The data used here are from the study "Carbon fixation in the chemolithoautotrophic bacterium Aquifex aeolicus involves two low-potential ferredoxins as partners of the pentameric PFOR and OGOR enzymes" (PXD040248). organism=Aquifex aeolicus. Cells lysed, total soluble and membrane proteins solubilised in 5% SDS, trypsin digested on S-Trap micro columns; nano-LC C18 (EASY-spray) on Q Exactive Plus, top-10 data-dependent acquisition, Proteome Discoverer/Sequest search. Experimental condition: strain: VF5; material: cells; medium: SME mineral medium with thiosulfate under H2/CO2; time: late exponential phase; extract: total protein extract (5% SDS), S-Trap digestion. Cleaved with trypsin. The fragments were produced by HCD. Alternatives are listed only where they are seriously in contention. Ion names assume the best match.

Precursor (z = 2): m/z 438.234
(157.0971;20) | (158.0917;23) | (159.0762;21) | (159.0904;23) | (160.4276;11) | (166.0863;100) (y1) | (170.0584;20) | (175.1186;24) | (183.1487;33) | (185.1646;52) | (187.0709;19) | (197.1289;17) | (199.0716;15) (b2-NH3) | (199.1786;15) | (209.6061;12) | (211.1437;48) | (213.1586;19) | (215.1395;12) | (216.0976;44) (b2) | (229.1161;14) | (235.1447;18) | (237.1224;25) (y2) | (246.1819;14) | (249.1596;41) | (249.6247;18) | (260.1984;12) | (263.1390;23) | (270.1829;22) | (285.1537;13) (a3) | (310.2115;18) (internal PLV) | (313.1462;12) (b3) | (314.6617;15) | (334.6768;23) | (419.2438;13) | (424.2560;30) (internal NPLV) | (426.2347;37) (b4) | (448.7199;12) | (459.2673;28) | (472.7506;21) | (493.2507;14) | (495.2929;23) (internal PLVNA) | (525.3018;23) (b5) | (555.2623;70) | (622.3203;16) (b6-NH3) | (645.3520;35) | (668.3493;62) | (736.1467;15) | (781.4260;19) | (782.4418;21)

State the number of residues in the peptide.
Residue count: 8.

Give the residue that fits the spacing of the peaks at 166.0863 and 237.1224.
Measured gap 71.0361 versus residue mass 71.0371: a match to alanine (A).

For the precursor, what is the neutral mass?
Subtract 1.00728 from the m/z and multiply the result by 2: 874.453 Da.

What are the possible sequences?
TNPLVNAF [99%]

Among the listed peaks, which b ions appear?
b2, b3, b4 and b5.

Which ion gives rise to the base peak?
That peak, m/z 166.0863, is y1: the last residue (F), charge 1+.